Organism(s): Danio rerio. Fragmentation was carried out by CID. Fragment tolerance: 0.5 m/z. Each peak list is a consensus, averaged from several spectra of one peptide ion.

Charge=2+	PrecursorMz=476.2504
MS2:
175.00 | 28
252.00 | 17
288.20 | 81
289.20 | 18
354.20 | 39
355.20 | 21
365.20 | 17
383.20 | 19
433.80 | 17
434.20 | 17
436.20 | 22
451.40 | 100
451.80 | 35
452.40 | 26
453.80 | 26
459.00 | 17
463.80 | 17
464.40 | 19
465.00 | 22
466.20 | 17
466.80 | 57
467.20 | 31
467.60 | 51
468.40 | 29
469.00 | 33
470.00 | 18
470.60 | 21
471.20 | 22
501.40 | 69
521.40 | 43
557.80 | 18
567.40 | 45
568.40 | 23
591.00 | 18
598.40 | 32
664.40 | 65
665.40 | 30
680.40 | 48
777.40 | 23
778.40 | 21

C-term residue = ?
R, that is, arginine.

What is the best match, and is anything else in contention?
E[Glu->pyro-Glu]LEFYLR
Certainty: 90%

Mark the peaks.
mz,ion
175.00,y1
288.20,y2
354.20,b3
434.20,y3-NH3
451.40,y3
467.20,prec-H2O^2
501.40,b4
598.40,y4
664.40,b5
665.40,b5 isotope
777.40,b6

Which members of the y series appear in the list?
y1, y2, y3 and y4.

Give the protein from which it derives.
Small ribosomal subunit protein eS8 (rps8, P62247), residues 194 to 200.